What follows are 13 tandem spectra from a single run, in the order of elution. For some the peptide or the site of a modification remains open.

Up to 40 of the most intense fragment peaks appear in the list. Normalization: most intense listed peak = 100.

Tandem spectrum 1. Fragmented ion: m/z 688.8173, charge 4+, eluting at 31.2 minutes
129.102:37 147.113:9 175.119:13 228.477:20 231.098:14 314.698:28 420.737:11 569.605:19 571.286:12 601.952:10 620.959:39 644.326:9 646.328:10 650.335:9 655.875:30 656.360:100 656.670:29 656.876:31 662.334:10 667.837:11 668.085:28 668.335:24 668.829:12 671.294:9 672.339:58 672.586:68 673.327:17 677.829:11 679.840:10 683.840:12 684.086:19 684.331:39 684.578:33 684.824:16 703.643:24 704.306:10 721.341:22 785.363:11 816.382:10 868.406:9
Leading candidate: VKEWTPC[Trioxidation]GPHQGQDEGRGPAPGSGTR (prob. 35%)
Ion assignments:
620.959 → y19(3+)
684.331 → y14-17(2+)
703.643 → y21(3+)
721.341 → y15(2+)
569.605 → y17(3+)
175.119 → y1
571.286 → y12(2+)
785.363 → y16(2+)
601.952 → y18(3+)
671.294 → y20(3+)

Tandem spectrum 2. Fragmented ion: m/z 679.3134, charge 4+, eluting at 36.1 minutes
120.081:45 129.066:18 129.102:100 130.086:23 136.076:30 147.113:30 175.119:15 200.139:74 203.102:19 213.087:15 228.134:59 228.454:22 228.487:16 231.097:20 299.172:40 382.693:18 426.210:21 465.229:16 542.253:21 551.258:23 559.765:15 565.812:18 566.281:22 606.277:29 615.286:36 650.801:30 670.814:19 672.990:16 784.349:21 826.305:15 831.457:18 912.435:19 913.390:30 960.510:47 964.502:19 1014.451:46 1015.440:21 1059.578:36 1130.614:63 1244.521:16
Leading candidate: RVEHNQSYSQAGITETEW[Dioxidation]TSGSSK (prob. 90%)
Mods: dioxidation on W18
Monoisotopic mass: 2713.2216 Da
Stretches of unproven order: R1-Q6, Y8-S9, G12-I13, T14-E15, S20-S23
Ion assignments:
129.102 → y1-18
1014.451 → y9
120.081 → b2-17(2+)
615.286 → b10(2+)
136.076 → imm Y
650.801 → b11(2+)
913.390 → y8
147.113 → y1
606.277 → b10-18(2+)
130.086 → y1-17
551.258 → b9(2+)
566.281 → y6
426.210 → b7(2+)
784.349 → y7
542.253 → b9-18(2+)
231.097 → internal TE
203.102 → internal TE-28
129.066 → internal AG
382.693 → b6(2+)
1244.521 → y11
465.229 → y5
213.087 → internal TE-18

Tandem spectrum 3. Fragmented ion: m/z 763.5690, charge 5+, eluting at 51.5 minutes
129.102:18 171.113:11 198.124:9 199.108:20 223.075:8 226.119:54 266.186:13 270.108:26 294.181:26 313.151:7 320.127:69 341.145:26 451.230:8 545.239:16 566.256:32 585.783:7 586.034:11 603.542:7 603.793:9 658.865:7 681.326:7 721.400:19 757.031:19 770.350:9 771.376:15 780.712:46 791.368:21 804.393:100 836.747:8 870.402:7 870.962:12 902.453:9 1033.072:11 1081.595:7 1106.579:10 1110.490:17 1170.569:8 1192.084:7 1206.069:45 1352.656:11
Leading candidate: LCSVHCKT[Dehydrated]PAQLAGHM[Oxidation]QTHLGGAAPPVPGDAPQPQPTC (prob. 15%); alternatively LCSVHCKTPAQLAGHM[Oxidation]QT[Dehydrated]HLGGAAPPVPGDAPQPQPTC (prob. 15%)
The fragments leave the site open.
Ion assignments under the best match:
804.393 → b24(3+)
320.127 → y3
226.119 → internal PQ
780.712 → b23(3+)
1206.069 → b24(2+)
566.256 → internal PGDAPQ
341.145 → internal PGDA
270.108 → internal PGD
294.181 → internal PPV
199.108 → internal PT
757.031 → b22(3+)
1110.490 → y11
545.239 → y5
771.376 → b7
171.113 → internal LG
1352.656 → b27(2+)
770.350 → y7
198.124 → internal PQ-28
1170.569 → b23(2+)
836.747 → b25(3+)
223.075 → y2
451.230 → internal PQPQ
681.326 → b19(3+)

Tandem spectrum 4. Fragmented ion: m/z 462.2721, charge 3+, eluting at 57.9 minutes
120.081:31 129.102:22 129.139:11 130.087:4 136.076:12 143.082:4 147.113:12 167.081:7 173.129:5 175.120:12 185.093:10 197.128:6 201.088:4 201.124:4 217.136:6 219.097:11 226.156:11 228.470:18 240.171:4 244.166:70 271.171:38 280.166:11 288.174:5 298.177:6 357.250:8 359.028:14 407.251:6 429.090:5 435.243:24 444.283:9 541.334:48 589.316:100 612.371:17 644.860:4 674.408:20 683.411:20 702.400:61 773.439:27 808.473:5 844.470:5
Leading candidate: K[Dimethyl]MFPGLAAPSLPK (prob. 85%)
Mods: dimethylation on K1
Monoisotopic mass: 1383.7948 Da
Stretches of unproven order: K1-M2, P4-G5
Ion assignments:
589.316 → b5
244.166 → y2
702.400 → b6
541.334 → y5
271.171 → y5(2+)
120.081 → imm F
773.439 → b7
435.243 → b3
129.102 → y1-18
683.411 → y7
674.408 → a6
612.371 → y6
147.113 → y1
136.076 → b2-17(2+)
226.156 → y2-18
129.139 → a1
185.093 → internal PS
444.283 → y4
357.250 → y3
167.081 → internal PS-18
298.177 → y6-17(2+)
407.251 → a3
288.174 → b2
173.129 → internal SL-28
844.470 → b8
143.082 → internal AA
130.087 → y1-17
201.124 → internal SL

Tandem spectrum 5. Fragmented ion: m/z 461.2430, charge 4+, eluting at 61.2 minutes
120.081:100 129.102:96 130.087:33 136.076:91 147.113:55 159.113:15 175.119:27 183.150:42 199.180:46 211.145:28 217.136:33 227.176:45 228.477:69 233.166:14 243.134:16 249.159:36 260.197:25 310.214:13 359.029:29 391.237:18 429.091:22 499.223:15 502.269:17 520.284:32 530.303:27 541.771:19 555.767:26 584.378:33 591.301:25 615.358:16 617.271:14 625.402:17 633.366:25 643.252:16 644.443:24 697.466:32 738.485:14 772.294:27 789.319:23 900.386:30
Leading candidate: EMRED[Dehydrated]EKPLVLEMLK (prob. 35%); alternatively EMRE[Dehydrated]DEKPLVLEMLK (prob. 20%); alternatively E[Dehydrated]MREDEKPLVLEMLK (prob. 20%); alternatively EMREDE[Dehydrated]KPLVLEMLK (prob. 10%)
The fragments leave the site open.
Ion assignments under the best match:
129.102 → y1-18
147.113 → y1
130.087 → y1-17
520.284 → y4
900.386 → b7
772.294 → b6
555.767 → b9(2+)
260.197 → y2
633.366 → y5
391.237 → y3
502.269 → y4-18
643.252 → b5
615.358 → y5-18
499.223 → b8(2+)
310.214 → internal PLV

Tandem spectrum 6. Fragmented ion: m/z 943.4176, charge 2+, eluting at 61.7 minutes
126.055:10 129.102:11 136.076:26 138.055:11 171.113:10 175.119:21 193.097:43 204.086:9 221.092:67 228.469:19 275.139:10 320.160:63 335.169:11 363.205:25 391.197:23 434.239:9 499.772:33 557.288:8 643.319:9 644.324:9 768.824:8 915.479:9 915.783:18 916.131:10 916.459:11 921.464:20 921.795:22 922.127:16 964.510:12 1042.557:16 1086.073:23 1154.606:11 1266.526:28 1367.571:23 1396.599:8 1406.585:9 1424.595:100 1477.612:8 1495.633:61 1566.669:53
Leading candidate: GYVAAGTCLM[Oxidation]QGEEVT[Dehydrated]CR (prob. 15%); alternatively GYVAAGTCLM[Oxidation]QGE[Dehydrated]EVTCR (prob. 10%); alternatively GYVAAGTCLM[Oxidation]QGEE[Dehydrated]VTCR (prob. 10%)
The fragments leave the site open.
Ion assignments under the best match:
1424.595 → y13
221.092 → b2
320.160 → b3
1495.633 → y14
1566.669 → y15
193.097 → a2
1266.526 → y11
136.076 → imm Y
363.205 → a4
391.197 → b4
1367.571 → y12
175.119 → y1
171.113 → internal VA
1406.585 → y13-18
1477.612 → y14-18

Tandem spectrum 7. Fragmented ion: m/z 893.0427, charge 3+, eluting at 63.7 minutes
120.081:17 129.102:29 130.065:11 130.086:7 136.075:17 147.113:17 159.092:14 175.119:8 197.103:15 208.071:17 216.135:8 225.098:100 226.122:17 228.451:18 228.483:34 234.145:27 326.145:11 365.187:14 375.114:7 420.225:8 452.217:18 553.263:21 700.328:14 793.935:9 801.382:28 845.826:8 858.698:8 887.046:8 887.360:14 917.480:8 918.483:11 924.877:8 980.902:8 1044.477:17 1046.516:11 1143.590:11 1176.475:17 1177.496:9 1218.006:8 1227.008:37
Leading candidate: SHTGERP[Oxidation]FICD[Dehydrated]SDSCGWTFTSMSK (prob. 40%)
Ion assignments:
225.098 → b2
1227.008 → y22(2+)
129.102 → y1-18
801.382 → y7
234.145 → y2
553.263 → y5
452.217 → y4
1044.477 → y9
147.113 → y1
120.081 → imm F
1176.475 → y21(2+)
197.103 → a2
887.360 → precursor-17(3+)
159.092 → imm W
365.187 → y3
700.328 → y6
326.145 → b3
1218.006 → y22-18(2+)
845.826 → b16(2+)
887.046 → precursor-18(3+)
216.135 → y2-18
130.086 → y1-17

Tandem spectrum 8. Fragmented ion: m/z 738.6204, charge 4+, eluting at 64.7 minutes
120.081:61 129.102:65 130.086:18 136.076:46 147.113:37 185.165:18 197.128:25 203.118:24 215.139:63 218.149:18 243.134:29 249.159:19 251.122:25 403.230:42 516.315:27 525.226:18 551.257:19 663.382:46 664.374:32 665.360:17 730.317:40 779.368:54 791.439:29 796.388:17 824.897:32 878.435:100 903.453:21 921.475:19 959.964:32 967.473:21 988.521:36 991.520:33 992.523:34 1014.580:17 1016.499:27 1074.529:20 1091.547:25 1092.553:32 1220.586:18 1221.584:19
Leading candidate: EIENGVYLINGQVKDEDCDLLEGQKK picked at isotope +2 (prob. 60%)
Ion assignments:
129.102 → y1-18
215.139 → a2
136.076 → imm Y
147.113 → y1
959.964 → y17(2+)
243.134 → b2
1016.499 → y18(2+)
130.086 → y1-17
525.226 → b5-18

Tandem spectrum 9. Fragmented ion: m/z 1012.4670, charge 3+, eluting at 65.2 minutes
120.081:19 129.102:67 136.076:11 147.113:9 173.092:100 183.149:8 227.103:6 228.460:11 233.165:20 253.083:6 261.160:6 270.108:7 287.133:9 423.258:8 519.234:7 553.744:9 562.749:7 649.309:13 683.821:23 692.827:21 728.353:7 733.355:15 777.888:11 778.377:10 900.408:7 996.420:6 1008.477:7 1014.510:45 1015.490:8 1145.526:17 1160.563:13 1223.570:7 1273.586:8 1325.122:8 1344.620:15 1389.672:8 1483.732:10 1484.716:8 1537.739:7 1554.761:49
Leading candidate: unknown

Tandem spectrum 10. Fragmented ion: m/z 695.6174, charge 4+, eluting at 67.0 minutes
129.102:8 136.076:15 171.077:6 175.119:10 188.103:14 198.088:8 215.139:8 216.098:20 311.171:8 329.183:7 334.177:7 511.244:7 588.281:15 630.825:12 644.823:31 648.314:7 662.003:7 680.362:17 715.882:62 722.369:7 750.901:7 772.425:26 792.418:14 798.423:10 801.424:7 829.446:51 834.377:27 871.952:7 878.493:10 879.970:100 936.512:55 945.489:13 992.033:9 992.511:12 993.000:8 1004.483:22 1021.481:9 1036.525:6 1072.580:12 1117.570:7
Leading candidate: no reliable match

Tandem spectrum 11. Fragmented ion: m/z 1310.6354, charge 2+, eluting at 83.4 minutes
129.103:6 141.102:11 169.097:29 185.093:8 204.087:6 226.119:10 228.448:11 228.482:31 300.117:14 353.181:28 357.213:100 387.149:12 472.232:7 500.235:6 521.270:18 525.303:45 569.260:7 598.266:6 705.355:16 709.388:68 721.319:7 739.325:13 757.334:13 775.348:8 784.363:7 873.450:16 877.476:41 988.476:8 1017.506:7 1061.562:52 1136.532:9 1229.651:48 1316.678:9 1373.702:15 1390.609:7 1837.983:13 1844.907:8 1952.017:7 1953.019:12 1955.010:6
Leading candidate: STSPSDSLPCSLAGSPAPSPAPSPAPAGL picked at isotope +1 (prob. 90%)
Mods: none
Monoisotopic mass: 2618.2534 Da
Stretches of unproven order: S1-L8, P9-A13, P16-A17, P18-S19, P20-A21, P22-S23, P24-A25, P26-L29
Ion assignments:
357.213 → y4
709.388 → y8
1061.562 → y12
1229.651 → y14
525.303 → y6
877.476 → y10
169.097 → internal PA
353.181 → internal SPAP
521.270 → internal PAPSPA
1373.702 → y16
300.117 → internal PSD
757.334 → b8-18
387.149 → internal SPSD
141.102 → internal PA-28
226.119 → internal PAG
1316.678 → y15
775.348 → b8
1844.907 → y21
185.093 → internal SP
1390.609 → b15
500.235 → internal PSDSL

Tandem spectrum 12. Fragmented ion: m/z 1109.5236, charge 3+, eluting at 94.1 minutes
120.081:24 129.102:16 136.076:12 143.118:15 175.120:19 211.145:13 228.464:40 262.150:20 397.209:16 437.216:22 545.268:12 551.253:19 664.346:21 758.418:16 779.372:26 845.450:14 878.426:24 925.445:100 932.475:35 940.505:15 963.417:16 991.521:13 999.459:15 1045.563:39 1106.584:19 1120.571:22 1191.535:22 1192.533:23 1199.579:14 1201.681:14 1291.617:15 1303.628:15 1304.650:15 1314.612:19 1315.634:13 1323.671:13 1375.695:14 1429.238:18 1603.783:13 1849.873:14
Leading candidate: SAPSELINM[Oxidation]TGDLMPPNQVDSLSDDFTSLSK picked at isotope +1 (prob. 30%); alternatively SAPSELINMTGDLM[Oxidation]PPNQVDSLSDDFTSLSK picked at isotope +1 (prob. 25%)
The fragments leave the site open.
Ion assignments under the best match:
925.445 → y17(2+)
120.081 → imm F
437.216 → internal PPNQ
1314.612 → y12
129.102 → y1-18
999.459 → y9
1849.873 → y17
1199.579 → y11

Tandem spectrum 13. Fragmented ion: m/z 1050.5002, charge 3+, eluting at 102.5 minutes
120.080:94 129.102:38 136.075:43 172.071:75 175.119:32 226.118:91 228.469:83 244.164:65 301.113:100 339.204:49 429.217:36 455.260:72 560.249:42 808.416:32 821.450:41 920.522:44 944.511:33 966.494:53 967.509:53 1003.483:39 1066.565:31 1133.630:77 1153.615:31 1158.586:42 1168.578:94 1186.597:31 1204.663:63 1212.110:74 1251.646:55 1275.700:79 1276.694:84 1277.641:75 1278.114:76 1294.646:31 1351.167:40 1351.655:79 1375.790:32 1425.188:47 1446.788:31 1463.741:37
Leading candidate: NGEFFMSPNDFVTRYLNIFGESQPNPK picked at isotope +1 (prob. 90%)
Mods: none
Monoisotopic mass: 3147.4760 Da
Stretches of unproven order: N1-G2, P8-I18, F19-Q23, P24-N25, P26-K27
Ion assignments:
301.113 → b3
1168.578 → y20(2+)
120.080 → imm F
172.071 → b2
1277.641 → y22(2+)
1212.110 → y21(2+)
455.260 → y4
244.164 → y2
136.075 → imm Y
1351.167 → y23(2+)
1003.483 → y9
129.102 → y1-18

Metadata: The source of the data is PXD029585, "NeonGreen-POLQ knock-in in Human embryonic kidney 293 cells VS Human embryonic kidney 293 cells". Source species: Homo sapiens. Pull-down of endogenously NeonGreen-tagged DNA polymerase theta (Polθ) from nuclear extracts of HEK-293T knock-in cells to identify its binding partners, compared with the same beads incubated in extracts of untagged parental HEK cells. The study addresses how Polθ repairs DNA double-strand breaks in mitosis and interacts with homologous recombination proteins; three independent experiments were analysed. Experimental condition: strain: HEK-293T; material: nuclear extract; extract: mNeonGreen-Trap immunoprecipitation. enzyme=trypsin. For these measurements the instrument was Orbitrap Exploris 480 and fragmentation was done by HCD.